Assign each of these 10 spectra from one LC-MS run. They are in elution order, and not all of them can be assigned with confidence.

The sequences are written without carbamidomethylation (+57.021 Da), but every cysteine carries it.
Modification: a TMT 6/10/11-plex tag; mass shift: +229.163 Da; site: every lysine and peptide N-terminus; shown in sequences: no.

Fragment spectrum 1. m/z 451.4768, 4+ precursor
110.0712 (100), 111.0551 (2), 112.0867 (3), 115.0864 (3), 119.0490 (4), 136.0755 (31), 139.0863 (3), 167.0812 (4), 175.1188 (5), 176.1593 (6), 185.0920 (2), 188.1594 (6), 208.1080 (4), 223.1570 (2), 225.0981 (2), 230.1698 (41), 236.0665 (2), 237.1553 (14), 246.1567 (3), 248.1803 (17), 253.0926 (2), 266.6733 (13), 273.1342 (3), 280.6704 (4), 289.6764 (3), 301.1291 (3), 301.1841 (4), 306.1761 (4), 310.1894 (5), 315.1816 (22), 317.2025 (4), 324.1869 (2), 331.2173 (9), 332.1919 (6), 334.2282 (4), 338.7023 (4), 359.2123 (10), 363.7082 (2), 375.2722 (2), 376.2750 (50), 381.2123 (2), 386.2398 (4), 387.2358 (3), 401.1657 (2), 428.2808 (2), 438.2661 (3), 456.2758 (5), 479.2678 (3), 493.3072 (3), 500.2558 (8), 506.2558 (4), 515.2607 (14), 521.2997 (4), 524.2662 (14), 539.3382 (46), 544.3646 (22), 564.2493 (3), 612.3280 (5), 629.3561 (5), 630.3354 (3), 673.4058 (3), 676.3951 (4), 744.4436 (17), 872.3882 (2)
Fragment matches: imm H at 110.0712; imm R-NH3 at 112.0867; imm Y at 136.0755; int(PS-H2O) at 167.0812; int(PS) at 185.0920; int(DH-CO) at 225.0981; intact tag at 230.1698; b2++ at 237.1553; int(DH) at 253.0926; int(HY-CO) at 273.1342; b3++ at 280.6704; int(HY) at 301.1291; b4-H3PO4++ at 315.1816; b1 at 317.2025; y3++ at 338.7023; b5-H3PO4++ at 363.7082; y1 at 376.2750; int(PSTD) at 401.1657; b2-NH3 at 456.2758; b8-H3PO4++ at 515.2607; y2 at 539.3382; b8++ at 564.2493; b4-H3PO4 at 629.3561; y3 at 676.3951
Proposed sequence: SRSS(ph)PSTDHYK (95%)

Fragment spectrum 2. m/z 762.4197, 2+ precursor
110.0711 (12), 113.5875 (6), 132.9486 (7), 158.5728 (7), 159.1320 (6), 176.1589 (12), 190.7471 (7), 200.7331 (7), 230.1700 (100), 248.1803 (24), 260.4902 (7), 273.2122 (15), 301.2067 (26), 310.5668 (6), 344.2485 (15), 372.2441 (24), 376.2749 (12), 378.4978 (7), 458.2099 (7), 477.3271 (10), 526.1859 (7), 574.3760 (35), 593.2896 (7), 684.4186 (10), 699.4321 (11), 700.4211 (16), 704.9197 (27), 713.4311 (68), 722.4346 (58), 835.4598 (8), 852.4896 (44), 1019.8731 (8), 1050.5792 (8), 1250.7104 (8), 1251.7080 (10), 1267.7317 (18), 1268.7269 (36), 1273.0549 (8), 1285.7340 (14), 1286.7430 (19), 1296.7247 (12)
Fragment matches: intact tag at 230.1700; a1 at 273.2122; b1 at 301.2067; a2 at 344.2485; b2 at 372.2441; y1 at 376.2749; y2 at 477.3271; y3 at 574.3760; y5-H3PO4 at 700.4211; p-H3PO4++ at 713.4311; b7-H3PO4 at 852.4896; b9-H3PO4 at 1050.5792
Proposed sequence: AAPTRGS(ph)PTK (90%); else AAPT(ph)RGSPTK (5%)

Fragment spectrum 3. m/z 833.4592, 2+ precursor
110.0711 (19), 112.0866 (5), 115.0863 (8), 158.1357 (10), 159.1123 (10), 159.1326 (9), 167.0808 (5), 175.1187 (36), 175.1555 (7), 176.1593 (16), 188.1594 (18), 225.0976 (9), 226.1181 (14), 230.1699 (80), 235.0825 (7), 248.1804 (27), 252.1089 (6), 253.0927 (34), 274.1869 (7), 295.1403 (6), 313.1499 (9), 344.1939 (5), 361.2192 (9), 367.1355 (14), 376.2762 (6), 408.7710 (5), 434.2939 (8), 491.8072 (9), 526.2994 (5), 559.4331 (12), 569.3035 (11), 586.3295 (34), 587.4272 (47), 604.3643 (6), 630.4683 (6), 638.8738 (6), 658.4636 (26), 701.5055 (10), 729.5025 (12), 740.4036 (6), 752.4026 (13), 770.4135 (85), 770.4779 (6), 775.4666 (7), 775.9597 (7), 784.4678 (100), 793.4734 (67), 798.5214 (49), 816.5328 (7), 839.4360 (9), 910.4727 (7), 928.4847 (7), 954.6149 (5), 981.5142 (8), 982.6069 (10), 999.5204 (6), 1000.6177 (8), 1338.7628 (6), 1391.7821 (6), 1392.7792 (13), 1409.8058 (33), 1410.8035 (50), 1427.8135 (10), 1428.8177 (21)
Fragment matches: imm R-NH3 at 112.0866; y1 at 175.1187; intact tag at 230.1699; y2 at 274.1869; int(PQS-H2O) at 295.1403; int(PQS) at 313.1499; y3-NH3 at 344.1939; y3 at 361.2192; b6-H3PO4++ at 491.8072; a1 at 559.4331; y5-NH3 at 569.3035; y5 at 586.3295; b1 at 587.4272; b8-H3PO4++ at 604.3643; a2 at 630.4683; b2 at 658.4636; a3 at 701.5055; b3 at 729.5025; y7-H3PO4 at 752.4026; p-H3PO4++ at 784.4678; b4-H2O at 798.5214; b4 at 816.5328; y8-H3PO4 at 839.4360; y9-H3PO4 at 910.4727; y10-H3PO4 at 981.5142; b6-H3PO4 at 982.6069
Proposed sequence: KAASPS(ph)PQSVR (75%); else KAAS(ph)PSPQSVR (25%)

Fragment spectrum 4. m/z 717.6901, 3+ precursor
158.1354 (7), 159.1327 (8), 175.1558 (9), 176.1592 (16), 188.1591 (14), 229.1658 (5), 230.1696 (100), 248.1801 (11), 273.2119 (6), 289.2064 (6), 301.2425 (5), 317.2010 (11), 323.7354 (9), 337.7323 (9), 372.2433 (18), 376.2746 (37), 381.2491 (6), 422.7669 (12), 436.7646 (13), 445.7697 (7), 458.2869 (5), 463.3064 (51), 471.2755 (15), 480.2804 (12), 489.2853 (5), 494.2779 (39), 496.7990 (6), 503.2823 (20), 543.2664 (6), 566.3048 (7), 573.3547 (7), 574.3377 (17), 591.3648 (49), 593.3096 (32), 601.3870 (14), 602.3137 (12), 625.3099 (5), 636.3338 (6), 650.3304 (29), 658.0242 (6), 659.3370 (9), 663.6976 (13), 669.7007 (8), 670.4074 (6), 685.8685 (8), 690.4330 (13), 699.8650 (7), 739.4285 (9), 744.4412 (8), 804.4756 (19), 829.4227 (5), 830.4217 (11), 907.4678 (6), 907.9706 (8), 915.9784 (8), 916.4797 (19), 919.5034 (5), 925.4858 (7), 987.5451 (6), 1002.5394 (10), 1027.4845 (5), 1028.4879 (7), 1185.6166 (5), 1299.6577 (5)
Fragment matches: intact tag at 230.1696; a1 at 289.2064; b1 at 317.2010; b2++ at 337.7323; b3-H3PO4++ at 372.2433; y1 at 376.2746; b4-H3PO4++ at 436.7646; y2 at 463.3064; b5-H3PO4++ at 494.2779; b5++ at 543.2664; y3-H2O at 573.3547; y3-NH3 at 574.3377; y3 at 591.3648; b7-H3PO4++ at 625.3099; y4 at 690.4330; y5 at 804.4756; y6 at 919.5034; b5-H3PO4 at 987.5451; y7-CH4SO at 1002.5394
Proposed sequence: SKS(ph)EDM(ox)DNVQSK (98%)

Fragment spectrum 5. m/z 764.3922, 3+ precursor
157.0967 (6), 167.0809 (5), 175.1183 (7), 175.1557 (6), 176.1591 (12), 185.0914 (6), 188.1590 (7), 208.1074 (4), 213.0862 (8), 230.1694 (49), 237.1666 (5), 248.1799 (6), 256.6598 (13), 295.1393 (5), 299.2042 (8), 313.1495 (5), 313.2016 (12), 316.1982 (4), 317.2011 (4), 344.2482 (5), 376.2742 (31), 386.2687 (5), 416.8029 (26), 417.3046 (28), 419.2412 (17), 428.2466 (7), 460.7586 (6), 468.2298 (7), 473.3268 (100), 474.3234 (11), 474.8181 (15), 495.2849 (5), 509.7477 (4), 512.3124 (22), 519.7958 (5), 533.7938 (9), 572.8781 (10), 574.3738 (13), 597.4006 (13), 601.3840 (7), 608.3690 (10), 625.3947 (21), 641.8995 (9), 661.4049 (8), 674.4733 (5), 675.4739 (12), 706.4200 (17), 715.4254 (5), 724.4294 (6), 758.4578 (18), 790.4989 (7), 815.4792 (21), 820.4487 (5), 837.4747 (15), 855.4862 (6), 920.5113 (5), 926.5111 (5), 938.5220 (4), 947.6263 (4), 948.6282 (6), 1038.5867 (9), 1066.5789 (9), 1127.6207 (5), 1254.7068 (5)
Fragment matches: int(PS-CO) at 157.0967; int(PS-H2O) at 167.0809; int(PS) at 185.0914; int(PD) at 213.0862; intact tag at 230.1694; y2++ at 237.1666; b3-H3PO4++ at 256.6598; int(QPS-H2O) at 295.1393; int(QPS) at 313.1495; b4-H3PO4++ at 313.2016; y1 at 376.2742; b1 at 386.2687; b6-H3PO4++ at 419.2412; b6++ at 468.2298; y2 at 473.3268; b7-H2O++ at 509.7477; b3-H3PO4 at 512.3124; b8-H3PO4++ at 533.7938; y3 at 574.3738; b4-H3PO4 at 625.3947; y4 at 661.4049; y5 at 758.4578; y6 at 815.4792; b6-H3PO4 at 837.4747; y7-NH3 at 926.5111; b7-H3PO4 at 938.5220; b8-H3PO4 at 1066.5789; y9 at 1127.6207
Proposed sequence: RGS(ph)LPDTQPSQGPSTPK (90%)

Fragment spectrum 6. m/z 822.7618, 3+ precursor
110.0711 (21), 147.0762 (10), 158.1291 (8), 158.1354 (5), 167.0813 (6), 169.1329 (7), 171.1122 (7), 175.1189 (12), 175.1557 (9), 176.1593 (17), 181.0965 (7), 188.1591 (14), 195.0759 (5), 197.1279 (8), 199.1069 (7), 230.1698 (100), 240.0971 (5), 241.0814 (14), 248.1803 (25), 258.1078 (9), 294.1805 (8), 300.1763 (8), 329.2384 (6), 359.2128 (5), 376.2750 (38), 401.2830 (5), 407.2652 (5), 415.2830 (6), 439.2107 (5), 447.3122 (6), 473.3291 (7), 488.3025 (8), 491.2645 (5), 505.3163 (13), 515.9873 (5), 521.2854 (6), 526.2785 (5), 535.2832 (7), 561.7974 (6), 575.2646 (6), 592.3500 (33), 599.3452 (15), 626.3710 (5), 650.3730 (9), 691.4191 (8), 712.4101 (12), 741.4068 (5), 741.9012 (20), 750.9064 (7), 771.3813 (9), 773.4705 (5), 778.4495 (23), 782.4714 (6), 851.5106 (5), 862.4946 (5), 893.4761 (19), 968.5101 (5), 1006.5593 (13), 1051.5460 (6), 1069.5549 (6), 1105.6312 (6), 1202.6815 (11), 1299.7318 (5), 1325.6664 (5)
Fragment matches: intact tag at 230.1698; int(PPV) at 294.1805; b4-H3PO4++ at 300.1763; y1 at 376.2750; int(PPVI) at 407.2652; b6-H2O++ at 439.2107; y2 at 505.3163; b9-H3PO4++ at 535.2832; b9-H2O++ at 575.2646; y3 at 592.3500; b4-H3PO4 at 599.3452; y10++ at 650.3730; y4 at 691.4191; y5 at 778.4495; y6 at 893.4761; b8-H3PO4 at 968.5101; y7 at 1006.5593; b9-H3PO4 at 1069.5549; y8 at 1105.6312; y9 at 1202.6815; y10 at 1299.7318
Proposed sequence: SGRS(ph)PTGNTPPVIDSVSEK (85%); else S(ph)GRSPTGNTPPVIDSVSEK (15%)

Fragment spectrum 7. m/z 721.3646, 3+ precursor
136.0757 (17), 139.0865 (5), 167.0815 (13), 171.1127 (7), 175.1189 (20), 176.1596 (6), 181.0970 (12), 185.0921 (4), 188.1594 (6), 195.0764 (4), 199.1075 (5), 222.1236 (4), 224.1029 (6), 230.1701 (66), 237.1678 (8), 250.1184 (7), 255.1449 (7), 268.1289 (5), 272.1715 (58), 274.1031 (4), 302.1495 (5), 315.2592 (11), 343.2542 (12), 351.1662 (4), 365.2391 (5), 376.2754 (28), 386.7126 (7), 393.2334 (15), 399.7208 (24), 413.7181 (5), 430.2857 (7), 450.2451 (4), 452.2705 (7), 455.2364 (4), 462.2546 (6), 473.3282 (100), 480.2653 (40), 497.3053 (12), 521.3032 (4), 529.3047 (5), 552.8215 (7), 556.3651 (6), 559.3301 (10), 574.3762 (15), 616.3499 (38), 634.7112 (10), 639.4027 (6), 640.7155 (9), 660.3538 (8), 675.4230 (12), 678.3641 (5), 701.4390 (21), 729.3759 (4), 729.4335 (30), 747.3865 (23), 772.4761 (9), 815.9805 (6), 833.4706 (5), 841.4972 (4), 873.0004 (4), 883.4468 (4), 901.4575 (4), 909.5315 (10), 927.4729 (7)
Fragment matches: y1 at 175.1189; intact tag at 230.1701; y2-NH3 at 255.1449; y2 at 272.1715; int(SEG) at 274.1031; a1 at 315.2592; b1 at 343.2542; b2 at 430.2857; y7-H3PO4++ at 529.3047; int(PTK) at 556.3651; b3 at 559.3301; b4 at 616.3499; a5 at 701.4390; b5 at 729.4335; b7-H3PO4 at 909.5315
Proposed sequence: ISEGLPT(ph)PTKM(ox)T(ph)PR (85%); else ISEGLPT(ph)PT(ph)KM(ox)TPR (10%)

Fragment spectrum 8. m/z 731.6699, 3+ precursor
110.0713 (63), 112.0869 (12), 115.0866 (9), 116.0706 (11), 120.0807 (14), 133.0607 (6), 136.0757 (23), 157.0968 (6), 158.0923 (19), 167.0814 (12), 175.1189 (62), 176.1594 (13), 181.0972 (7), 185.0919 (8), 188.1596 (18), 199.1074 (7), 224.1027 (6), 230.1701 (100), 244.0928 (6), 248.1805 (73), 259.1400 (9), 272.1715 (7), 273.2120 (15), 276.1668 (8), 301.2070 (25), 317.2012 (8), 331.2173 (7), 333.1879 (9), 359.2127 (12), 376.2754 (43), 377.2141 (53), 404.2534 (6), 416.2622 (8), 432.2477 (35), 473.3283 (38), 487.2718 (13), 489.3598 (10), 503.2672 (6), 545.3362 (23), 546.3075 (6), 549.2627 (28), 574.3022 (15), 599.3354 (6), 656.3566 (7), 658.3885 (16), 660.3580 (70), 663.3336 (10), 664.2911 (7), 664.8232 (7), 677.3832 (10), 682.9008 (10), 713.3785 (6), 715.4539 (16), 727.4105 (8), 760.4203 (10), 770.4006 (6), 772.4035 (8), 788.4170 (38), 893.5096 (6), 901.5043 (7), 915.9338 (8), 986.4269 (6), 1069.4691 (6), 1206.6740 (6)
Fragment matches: imm R-NH3 at 112.0869; y1-NH3 at 158.0923; y1 at 175.1189; intact tag at 230.1701; y2-NH3 at 259.1400; a1 at 273.2120; y2 at 276.1668; b1 at 301.2070; y3 at 377.2141; a2 at 404.2534; b2 at 432.2477; b3 at 545.3362; y5 at 549.2627; b4 at 660.3580; y6 at 664.2911; a5 at 760.4203; b5-H2O at 770.4006; b5 at 788.4170; b6 at 901.5043
Proposed sequence: AMLDQLM(ox)GTS(ph)RDGDTTR (60%); else AMLDQLM(ox)GT(ph)SRDGDTTR (35%)

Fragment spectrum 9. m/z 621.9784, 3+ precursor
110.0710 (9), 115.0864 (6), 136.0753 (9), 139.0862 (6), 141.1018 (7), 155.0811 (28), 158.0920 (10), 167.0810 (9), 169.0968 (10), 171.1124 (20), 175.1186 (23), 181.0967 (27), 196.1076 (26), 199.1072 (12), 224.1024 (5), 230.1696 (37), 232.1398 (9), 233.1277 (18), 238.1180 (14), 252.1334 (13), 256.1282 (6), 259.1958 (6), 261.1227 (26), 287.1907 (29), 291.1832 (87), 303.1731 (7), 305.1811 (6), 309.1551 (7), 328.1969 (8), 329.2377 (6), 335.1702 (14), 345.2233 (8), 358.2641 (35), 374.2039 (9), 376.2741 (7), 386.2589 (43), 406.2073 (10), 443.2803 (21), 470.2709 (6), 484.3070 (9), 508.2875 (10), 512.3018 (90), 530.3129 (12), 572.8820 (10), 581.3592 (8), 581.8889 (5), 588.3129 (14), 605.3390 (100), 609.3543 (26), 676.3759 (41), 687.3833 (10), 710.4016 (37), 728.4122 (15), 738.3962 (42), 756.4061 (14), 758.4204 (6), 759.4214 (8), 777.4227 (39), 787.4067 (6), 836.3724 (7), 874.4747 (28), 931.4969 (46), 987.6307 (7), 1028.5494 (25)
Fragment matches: imm Y at 136.0753; int(AP-CO) at 141.1018; int(PG) at 155.0811; y1-NH3 at 158.0920; int(AP) at 169.0968; int(LG) at 171.1124; y1 at 175.1186; int(PT-H2O) at 181.0967; int(PT) at 199.1072; intact tag at 230.1696; y2 at 232.1398; int(PY-CO) at 233.1277; int(GPT-H2O) at 238.1180; int(PGP) at 252.1334; int(GPT) at 256.1282; a1 at 259.1958; int(PY) at 261.1227; b1 at 287.1907; y5++ at 303.1731; y3-NH3 at 328.1969; y3 at 345.2233; a2 at 358.2641; int(PYL) at 374.2039; b2 at 386.2589; b3 at 443.2803; y4 at 508.2875; b4-H3PO4 at 512.3018; y5-NH3 at 588.3129; y5 at 605.3390; b5-H3PO4 at 609.3543; y6 at 676.3759; b6-H3PO4 at 738.3962; y7 at 777.4227; b6 at 836.3724; y8 at 874.4747; y9 at 931.4969; y10 at 1028.5494
Proposed sequence: GVGS(ph)PEPGPTAPYLGR (99%)

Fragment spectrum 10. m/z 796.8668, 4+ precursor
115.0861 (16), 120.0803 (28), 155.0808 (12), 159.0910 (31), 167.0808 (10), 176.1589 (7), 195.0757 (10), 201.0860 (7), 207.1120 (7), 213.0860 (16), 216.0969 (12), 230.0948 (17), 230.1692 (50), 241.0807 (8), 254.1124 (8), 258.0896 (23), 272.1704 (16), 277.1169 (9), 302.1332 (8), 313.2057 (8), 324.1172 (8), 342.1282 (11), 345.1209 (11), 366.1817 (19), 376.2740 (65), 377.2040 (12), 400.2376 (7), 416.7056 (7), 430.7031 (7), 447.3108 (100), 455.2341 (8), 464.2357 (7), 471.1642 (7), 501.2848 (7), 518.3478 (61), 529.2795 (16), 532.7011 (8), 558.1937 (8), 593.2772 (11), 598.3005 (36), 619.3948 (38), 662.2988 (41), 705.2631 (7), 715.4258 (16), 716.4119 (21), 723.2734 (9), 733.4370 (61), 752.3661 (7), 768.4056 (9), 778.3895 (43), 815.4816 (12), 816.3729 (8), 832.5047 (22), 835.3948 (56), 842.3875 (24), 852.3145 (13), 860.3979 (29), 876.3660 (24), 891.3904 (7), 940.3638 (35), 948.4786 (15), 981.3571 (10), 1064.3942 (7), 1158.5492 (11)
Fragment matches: imm F at 120.0803; int(EA) at 201.0860; int(NT) at 216.0969; int(PC-CO) at 230.0948; intact tag at 230.1692; int(PC) at 258.0896; int(FE) at 277.1169; int(TEA) at 302.1332; int(PCS) at 345.1209; y1 at 376.2740; b1 at 377.2040; b2-CH4SO at 400.2376; y2 at 447.3108; b2 at 464.2357; y3 at 518.3478; b3-CH4SO at 529.2795; b3 at 593.2772; y4 at 619.3948; b4-H3PO4 at 662.2988; y5-H2O at 715.4258; y5-NH3 at 716.4119; y5 at 733.4370; y6-NH3 at 815.4816; y6 at 832.5047; b6-H3PO4 at 860.3979; b6-H2O at 940.3638
Proposed sequence: M(ox)SES(ph)PTPCSGSSFEETEALVNTAAK (90%)

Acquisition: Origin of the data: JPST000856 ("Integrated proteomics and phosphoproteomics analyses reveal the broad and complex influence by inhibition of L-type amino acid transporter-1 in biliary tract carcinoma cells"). The biological material was derived from Homo sapiens. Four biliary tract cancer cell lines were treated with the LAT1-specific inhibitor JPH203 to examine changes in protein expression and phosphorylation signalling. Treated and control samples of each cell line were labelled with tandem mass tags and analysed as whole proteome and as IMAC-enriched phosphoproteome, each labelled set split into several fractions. Experimental condition: strain: KKU-100; material: biliary tract cancer cells; extract: IMAC phosphopeptide enrichment. The peptides come from proteins digested with trypsin. The peptides were measured on Q Exactive.